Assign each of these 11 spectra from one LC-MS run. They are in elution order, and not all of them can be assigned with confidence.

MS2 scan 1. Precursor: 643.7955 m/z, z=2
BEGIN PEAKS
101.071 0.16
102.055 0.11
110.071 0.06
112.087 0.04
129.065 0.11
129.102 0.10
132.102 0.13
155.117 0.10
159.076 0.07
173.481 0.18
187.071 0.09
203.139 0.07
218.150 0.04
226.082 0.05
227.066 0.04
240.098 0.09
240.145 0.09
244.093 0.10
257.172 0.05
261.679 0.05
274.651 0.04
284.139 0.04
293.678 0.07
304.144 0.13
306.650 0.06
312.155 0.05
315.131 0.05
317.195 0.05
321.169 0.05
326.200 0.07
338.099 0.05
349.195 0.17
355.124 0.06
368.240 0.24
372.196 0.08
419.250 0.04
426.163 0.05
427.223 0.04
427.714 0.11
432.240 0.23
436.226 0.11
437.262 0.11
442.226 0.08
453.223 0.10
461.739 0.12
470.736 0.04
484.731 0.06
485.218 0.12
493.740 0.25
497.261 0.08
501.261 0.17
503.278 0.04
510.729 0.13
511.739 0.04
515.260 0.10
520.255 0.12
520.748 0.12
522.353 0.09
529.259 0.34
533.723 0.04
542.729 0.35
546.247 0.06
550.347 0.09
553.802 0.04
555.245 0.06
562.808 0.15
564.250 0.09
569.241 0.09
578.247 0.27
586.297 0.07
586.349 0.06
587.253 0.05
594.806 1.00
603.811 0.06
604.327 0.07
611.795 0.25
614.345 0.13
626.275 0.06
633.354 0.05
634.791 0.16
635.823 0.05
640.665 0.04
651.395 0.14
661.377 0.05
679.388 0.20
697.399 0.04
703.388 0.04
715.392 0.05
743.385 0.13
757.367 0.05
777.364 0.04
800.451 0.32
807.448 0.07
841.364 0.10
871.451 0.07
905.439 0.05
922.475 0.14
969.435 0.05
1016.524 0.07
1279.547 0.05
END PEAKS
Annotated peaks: none
Candidates: no confident match

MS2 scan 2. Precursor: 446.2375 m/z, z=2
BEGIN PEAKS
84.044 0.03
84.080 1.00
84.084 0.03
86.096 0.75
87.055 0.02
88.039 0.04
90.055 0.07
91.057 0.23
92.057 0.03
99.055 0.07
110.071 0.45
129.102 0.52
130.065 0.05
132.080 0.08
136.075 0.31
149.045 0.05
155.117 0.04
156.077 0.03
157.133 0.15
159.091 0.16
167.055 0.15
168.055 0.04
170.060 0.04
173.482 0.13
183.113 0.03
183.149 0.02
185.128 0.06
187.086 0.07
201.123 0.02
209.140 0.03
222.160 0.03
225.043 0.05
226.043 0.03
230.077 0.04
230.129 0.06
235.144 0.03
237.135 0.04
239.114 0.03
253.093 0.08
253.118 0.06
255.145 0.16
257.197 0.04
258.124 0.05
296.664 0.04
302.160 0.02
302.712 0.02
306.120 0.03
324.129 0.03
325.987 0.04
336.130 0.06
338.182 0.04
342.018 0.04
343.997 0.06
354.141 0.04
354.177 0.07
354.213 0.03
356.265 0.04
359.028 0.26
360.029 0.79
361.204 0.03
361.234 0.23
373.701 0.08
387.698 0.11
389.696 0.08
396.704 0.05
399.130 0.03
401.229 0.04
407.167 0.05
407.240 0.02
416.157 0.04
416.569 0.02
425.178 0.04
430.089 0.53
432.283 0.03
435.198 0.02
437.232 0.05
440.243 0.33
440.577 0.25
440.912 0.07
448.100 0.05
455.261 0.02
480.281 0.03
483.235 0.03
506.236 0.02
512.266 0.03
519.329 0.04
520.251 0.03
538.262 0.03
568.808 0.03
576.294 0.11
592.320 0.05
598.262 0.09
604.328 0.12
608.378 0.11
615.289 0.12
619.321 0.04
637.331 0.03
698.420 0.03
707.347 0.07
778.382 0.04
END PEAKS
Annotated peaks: 255.145 y2+ | 354.213 y3+ | 455.261 y4+ | 592.320 y5+ | 296.664 y5++ | 707.347 y6+ | 354.177 y6++ | 778.382 y7+ | 389.696 y7++ | 185.128 b2+ | 538.262 b5+ | 637.331 b6+ | 387.698 b7++ | 237.135 y2-H2O+ | 520.251 b5-H2O+ | 619.321 b6-H2O+ | 157.133 a2+ | 437.232 parent-H2O++ | 324.129 internal ADH | 336.130 internal DHT-H2O | 338.182 internal HTV | 354.141 internal DHT | 425.178 internal ADHT | 86.096 imm(L/I) | 88.039 imm(D) | 110.071 imm(H)
Candidates:
1) LADHTVHV | confident
Chemical formula: C39H62N12O12 | Explained intensity: 25% | Bonds covered: 7 of 7

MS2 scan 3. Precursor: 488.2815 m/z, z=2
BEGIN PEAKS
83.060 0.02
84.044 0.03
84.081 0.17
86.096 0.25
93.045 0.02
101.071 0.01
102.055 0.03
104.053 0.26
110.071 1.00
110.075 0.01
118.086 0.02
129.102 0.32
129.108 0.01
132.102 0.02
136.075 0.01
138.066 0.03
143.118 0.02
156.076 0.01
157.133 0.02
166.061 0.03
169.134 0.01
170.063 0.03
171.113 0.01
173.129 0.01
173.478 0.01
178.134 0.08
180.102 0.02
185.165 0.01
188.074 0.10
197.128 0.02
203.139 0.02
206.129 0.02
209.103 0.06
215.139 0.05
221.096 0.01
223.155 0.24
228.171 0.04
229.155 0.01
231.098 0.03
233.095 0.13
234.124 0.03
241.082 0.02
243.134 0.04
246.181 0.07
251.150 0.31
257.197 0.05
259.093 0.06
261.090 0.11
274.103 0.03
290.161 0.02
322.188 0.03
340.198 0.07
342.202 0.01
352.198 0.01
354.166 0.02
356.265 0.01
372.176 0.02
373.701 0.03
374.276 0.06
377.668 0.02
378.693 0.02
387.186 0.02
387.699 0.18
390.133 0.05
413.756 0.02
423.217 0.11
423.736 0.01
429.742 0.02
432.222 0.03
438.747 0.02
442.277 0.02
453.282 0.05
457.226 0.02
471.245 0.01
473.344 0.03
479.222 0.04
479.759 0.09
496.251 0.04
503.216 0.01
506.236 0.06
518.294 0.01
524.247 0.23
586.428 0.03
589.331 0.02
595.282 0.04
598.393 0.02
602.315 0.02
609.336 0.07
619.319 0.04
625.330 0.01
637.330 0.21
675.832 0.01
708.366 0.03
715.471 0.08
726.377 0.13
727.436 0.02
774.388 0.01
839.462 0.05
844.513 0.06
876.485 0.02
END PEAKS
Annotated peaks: 118.086 y1+ | 246.181 y2+ | 374.276 y3+ | 473.344 y4+ | 586.428 y5+ | 715.471 y6+ | 844.513 y7+ | 261.090 b2+ | 390.133 b3+ | 503.216 b4+ | 429.742 b7++ | 228.171 y2-H2O+ | 229.155 y2-NH3+ | 356.265 y3-H2O+ | 413.756 y7-H2O++ | 233.095 a2+ | 342.202 internal ELV | 354.166 internal EEL-H2O | 372.176 internal EEL | 471.245 internal EELV | 84.044 imm(E-H2O) | 84.081 imm(K-NH3) | 86.096 imm(L/I) | 102.055 imm(E) | 104.053 imm(M)
Candidates:
1) MEELVKKV | confident
Chemical formula: C43H78N10O13S | Explained intensity: 25% | Bonds covered: 7 of 7 | Species: Homo sapiens
Likely also present: HLTGDIHAI, 2+, precursor 488.76. Ions: 132.102 y1+ | 203.139 y2+ | 251.150 b2+ | 340.198 y3+ | 352.198 b3+ | 453.282 y4+ | 524.247 b5+ | 625.330 y6+ | 637.330 b6+ | 726.377 y7+ | 774.388 b7+ | 839.462 y8+

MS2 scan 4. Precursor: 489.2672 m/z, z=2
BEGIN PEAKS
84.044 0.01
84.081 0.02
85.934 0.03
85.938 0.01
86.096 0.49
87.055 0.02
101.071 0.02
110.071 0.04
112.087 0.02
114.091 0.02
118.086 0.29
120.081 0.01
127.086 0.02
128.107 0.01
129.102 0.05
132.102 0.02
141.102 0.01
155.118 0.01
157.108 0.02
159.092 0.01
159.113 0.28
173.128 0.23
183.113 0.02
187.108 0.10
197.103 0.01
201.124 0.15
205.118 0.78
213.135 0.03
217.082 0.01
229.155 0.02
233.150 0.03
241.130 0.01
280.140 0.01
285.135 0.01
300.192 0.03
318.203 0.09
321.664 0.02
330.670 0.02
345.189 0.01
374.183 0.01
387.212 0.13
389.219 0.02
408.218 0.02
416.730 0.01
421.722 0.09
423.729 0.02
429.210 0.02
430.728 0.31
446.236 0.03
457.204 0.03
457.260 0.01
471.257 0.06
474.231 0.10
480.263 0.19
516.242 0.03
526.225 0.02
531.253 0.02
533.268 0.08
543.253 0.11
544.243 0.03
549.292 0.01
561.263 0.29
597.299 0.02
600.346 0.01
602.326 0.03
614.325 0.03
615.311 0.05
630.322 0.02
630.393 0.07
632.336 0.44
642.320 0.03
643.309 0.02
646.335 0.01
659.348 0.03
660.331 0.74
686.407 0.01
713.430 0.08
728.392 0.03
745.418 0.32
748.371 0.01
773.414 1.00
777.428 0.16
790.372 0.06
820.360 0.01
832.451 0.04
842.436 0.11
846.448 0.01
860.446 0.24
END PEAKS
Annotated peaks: 118.086 y1+ | 205.118 y2+ | 318.203 y3+ | 345.189 b3+ | 474.231 b4+ | 561.263 b5+ | 660.331 b6+ | 330.670 b6++ | 773.414 b7+ | 387.212 b7++ | 860.446 b8+ | 430.728 b8++ | 187.108 y2-H2O+ | 300.192 y3-H2O+ | 241.130 b2-NH3+ | 457.204 b4-NH3+ | 543.253 b5-H2O+ | 642.320 b6-H2O+ | 643.309 b6-NH3+ | 321.664 b6-H2O++ | 842.436 b8-H2O+ | 421.722 b8-H2O++ | 446.236 a4+ | 533.268 a5+ | 632.336 a6+ | 745.418 a7+ | 832.451 a8+ | 480.263 parent-H2O++ | 173.128 internal LS-CO | 183.113 internal LS-H2O | 201.124 internal LS | 217.082 internal SE | 84.044 imm(E-H2O) | 86.096 imm(L/I) | 112.087 imm(R-NH3)
Candidates:
1) RTSESVLSV | fairly confident
Chemical formula: C40H72N12O16 | Explained intensity: 80% | Bonds covered: 6 of 8 | Species: Homo sapiens

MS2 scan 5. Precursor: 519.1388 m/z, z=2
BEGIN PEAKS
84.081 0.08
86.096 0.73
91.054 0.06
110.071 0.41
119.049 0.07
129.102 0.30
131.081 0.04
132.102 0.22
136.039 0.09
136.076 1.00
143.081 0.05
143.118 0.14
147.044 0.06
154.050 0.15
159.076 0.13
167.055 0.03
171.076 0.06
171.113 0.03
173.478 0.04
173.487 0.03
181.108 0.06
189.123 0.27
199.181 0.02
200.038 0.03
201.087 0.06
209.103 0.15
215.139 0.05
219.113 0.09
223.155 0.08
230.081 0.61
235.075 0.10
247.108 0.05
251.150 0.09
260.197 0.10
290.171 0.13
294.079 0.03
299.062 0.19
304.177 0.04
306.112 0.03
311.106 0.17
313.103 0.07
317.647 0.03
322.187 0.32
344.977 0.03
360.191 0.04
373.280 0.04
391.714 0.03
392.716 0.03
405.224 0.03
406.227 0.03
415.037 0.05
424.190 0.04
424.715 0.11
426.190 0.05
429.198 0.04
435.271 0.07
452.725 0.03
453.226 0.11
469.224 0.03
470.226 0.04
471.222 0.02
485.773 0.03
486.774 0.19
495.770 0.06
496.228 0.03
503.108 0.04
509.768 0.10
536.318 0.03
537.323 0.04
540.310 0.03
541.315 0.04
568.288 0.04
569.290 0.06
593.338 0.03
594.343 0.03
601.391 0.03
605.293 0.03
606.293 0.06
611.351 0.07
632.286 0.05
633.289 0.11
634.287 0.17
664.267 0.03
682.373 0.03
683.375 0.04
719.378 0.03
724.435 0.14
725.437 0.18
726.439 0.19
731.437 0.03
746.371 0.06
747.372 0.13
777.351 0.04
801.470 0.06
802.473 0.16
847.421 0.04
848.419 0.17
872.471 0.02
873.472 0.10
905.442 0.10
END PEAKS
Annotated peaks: none
Candidates: no reliable match
Part of the spectrum fits: YM[Oxidation]IAHITGL, 2+, precursor 517.77. Ions: 132.102 y1+ | 189.123 y2+ | 290.171 y3+ | 311.106 b2+ | 424.190 b3+ | 540.310 y5+ | 611.351 y6+ | 632.286 b5+ | 724.435 y7+

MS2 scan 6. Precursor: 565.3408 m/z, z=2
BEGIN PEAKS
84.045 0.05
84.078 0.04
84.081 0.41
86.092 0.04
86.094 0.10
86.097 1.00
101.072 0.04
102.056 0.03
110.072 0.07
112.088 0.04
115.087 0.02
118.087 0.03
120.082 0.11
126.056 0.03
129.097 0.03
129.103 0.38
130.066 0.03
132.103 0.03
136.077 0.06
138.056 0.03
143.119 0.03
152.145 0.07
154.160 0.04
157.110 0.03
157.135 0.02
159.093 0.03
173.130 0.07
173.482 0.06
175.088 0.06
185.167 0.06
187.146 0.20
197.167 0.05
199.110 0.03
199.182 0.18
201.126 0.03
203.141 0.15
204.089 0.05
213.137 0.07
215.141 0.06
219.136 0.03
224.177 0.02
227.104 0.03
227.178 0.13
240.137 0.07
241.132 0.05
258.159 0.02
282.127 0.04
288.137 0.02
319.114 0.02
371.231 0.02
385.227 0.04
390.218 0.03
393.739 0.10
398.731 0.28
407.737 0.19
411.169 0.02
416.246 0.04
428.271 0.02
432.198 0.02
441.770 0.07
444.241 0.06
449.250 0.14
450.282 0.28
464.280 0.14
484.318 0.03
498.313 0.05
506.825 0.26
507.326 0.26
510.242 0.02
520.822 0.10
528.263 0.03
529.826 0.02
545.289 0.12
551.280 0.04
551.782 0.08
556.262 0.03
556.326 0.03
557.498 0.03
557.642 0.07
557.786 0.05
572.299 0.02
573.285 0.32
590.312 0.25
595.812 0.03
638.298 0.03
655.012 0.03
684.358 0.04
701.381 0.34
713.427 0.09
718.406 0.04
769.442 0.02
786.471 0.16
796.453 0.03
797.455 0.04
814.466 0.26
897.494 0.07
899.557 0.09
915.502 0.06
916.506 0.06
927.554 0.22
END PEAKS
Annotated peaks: 203.141 y2+ | 258.159 b2+ | 444.241 b3+ | 573.285 b4+ | 701.381 b5+ | 814.466 b6+ | 407.737 b6++ | 927.554 b7+ | 464.280 b7++ | 520.822 b8++ | 241.132 b2-NH3+ | 556.262 b4-NH3+ | 684.358 b5-NH3+ | 796.453 b6-H2O+ | 398.731 b6-H2O++ | 416.246 a3+ | 545.289 a4+ | 786.471 a6+ | 899.557 a7+ | 371.231 internal EKL | 484.318 internal EKLL | 84.045 imm(E-H2O) | 84.081 imm(K-NH3) | 86.097 imm(L/I) | 102.056 imm(E) | 112.088 imm(R-NH3) | 159.093 imm(W)
Candidates:
1) RTWEKLLLA | fairly confident
Chemical formula: C53H88N14O13 | Explained intensity: 46% | Bonds covered: 7 of 8

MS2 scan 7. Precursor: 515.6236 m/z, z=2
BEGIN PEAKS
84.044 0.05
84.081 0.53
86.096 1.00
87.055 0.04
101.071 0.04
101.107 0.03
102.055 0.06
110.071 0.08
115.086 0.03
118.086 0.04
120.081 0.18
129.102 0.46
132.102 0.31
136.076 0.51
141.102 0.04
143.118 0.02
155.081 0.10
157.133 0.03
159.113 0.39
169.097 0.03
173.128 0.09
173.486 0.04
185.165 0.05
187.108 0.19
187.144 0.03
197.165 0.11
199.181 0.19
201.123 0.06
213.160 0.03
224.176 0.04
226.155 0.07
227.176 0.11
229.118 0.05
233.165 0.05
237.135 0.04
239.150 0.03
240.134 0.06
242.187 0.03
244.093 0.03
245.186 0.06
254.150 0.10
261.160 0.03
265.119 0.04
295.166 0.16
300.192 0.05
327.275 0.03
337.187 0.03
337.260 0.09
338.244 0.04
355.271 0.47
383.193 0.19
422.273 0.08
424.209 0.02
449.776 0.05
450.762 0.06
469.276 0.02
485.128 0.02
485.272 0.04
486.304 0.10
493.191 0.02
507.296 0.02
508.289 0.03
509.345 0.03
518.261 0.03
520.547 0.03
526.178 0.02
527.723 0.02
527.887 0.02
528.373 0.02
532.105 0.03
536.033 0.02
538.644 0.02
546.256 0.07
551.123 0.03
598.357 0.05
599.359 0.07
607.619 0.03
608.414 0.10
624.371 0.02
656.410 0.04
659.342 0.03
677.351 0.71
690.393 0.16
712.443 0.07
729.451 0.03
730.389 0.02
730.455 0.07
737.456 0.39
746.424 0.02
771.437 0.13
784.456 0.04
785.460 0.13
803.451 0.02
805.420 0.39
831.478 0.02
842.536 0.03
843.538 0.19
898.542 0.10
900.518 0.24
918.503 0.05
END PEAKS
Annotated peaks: none
Candidates: unassigned
Part of the spectrum fits: KLIPGVEYL, 2+, precursor 516.31. Ions: 132.102 y1+ | 242.187 b2+ | 295.166 y2+ | 355.271 b3+ | 424.209 y3+ | 509.345 b5+ | 608.414 b6+ | 677.351 y6+ | 737.456 b7+ | 900.518 b8+

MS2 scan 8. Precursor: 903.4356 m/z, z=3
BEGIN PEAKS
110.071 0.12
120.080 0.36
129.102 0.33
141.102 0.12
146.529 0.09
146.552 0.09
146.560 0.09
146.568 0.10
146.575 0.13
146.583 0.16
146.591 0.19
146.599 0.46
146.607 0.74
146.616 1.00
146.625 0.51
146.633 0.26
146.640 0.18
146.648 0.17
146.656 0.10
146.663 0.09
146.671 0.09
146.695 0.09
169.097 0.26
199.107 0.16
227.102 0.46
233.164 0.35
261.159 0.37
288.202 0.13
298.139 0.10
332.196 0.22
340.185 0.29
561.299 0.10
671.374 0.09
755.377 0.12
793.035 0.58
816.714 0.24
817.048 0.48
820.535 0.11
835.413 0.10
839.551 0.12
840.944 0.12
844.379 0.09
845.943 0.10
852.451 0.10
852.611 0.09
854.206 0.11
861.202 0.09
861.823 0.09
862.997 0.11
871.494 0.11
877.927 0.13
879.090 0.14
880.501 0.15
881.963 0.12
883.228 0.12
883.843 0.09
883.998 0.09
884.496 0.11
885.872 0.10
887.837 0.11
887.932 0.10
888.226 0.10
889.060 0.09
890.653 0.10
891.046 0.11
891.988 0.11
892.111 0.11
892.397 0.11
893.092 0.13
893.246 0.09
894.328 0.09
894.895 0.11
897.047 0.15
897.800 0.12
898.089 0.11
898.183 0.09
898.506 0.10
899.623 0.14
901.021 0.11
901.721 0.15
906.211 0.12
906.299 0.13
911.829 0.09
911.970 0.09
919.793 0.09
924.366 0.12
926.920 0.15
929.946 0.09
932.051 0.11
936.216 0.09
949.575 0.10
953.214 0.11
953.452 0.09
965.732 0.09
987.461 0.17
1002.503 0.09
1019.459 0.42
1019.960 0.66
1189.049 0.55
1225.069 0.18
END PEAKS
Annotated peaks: none
Candidates: no peptide assigned

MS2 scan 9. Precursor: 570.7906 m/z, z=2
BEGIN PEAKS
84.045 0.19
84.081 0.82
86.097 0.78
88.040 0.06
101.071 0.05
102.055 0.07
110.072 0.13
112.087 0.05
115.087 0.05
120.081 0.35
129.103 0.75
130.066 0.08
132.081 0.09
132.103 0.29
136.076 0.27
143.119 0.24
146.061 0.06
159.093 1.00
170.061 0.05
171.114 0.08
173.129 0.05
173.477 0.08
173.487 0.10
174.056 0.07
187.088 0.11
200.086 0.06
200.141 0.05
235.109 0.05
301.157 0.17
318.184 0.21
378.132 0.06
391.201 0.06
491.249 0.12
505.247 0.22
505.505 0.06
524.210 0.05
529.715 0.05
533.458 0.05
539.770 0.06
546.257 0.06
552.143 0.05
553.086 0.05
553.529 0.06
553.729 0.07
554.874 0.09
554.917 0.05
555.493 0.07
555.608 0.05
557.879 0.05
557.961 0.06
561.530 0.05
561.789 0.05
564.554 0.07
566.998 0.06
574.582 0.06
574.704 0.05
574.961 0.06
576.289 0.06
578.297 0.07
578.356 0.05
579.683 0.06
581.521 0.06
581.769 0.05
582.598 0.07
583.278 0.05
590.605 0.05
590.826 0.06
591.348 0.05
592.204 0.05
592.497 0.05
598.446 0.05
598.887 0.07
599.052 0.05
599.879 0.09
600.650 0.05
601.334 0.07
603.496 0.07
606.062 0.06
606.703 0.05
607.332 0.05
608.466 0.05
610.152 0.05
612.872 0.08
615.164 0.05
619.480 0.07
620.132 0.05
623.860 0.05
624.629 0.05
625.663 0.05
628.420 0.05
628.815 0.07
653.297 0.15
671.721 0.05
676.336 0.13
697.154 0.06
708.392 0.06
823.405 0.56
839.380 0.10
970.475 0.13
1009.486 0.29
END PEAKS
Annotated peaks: 132.103 y1+ | 318.184 y2+ | 970.475 y7+ | 171.114 b2+ | 676.336 b6+ | 823.405 b7+ | 1009.486 b8+ | 505.247 b8++ | 143.119 a2+ | 561.789 parent-H2O++ | 378.132 internal DFD | 391.201 internal KDF | 84.081 imm(K-NH3) | 86.097 imm(L/I) | 88.040 imm(D) | 120.081 imm(F) | 159.093 imm(W)
Candidates:
1) GIKDFDFWL | leaning

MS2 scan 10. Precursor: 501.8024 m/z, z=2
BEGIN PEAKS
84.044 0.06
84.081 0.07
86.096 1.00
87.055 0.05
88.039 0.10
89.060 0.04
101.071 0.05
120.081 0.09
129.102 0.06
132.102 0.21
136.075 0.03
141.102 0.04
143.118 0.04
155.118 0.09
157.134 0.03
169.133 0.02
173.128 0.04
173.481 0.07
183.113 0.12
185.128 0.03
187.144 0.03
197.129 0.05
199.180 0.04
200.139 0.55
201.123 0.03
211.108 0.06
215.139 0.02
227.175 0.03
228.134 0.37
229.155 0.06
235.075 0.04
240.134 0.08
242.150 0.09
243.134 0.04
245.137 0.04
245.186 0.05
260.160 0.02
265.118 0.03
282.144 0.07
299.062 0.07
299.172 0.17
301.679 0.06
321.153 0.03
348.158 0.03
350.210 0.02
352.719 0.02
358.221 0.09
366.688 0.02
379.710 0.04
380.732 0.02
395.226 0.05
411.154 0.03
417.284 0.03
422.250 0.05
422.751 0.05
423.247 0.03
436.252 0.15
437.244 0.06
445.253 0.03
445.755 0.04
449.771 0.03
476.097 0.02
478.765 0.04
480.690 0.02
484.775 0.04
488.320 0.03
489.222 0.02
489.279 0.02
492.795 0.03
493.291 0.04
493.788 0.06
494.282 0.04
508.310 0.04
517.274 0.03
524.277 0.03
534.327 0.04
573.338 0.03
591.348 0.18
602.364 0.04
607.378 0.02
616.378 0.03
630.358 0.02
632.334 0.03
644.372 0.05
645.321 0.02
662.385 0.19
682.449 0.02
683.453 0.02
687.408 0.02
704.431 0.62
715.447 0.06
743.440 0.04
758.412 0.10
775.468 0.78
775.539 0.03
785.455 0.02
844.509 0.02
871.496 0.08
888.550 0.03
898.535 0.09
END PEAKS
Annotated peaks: 132.102 y1+ | 245.186 y2+ | 591.348 y5+ | 662.385 y6+ | 775.468 y7+ | 228.134 b2+ | 630.358 b6+ | 758.412 b7+ | 871.496 b8+ | 227.175 y2-H2O+ | 211.108 b2-NH3+ | 395.226 b4-NH3+ | 200.139 a2+ | 602.364 a6+ | 492.795 parent-H2O++ | 493.291 parent-NH3++ | 157.134 internal LA-CO | 185.128 internal LA | 242.150 internal QL | 299.172 internal NLA | 84.044 imm(Q-NH3) | 86.096 imm(L/I) | 87.055 imm(N) | 101.071 imm(Q) | 120.081 imm(F)
Candidates:
1) LNLAFAQLI | tentative
2) NLAFAQLIL | doubtful

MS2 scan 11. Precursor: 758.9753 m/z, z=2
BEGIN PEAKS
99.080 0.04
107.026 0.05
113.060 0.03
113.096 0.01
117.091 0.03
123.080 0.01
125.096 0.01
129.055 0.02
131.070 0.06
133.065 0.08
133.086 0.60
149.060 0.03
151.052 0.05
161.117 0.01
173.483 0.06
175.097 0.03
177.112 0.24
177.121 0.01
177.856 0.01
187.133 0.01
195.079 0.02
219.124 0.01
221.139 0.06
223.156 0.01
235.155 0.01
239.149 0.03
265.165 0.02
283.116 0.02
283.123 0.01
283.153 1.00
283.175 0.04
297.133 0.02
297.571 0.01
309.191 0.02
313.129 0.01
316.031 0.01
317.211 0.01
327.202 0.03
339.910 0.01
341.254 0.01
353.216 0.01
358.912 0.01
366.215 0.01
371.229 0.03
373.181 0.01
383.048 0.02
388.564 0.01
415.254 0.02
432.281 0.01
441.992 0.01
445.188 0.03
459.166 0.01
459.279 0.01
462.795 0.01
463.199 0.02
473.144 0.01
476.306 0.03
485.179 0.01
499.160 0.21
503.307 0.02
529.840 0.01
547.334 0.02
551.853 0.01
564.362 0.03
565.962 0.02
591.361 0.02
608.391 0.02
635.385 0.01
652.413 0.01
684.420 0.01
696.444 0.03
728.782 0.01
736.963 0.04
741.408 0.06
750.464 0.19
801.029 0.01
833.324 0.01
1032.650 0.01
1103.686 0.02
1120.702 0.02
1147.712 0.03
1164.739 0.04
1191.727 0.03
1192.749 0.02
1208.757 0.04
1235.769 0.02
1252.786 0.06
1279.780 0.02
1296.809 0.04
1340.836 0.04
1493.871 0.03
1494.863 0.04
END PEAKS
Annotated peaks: none
Candidates: no confident match

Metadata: Taxonomy: Homo sapiens. Experimental condition: run type: fraction series; strain: SK-N-MC expressing HLA-A*02:01; material: cells; health: Ewing sarcoma; treatment: interferon gamma; dose: 100 IU/mL; time: 24 h; extract: HLA class I peptides (bb7.2 immunoprecipitation); fraction: 6. No protease was used to prepare these peptides. Fragment spectra were generated by HCD and measured on Orbitrap Fusion.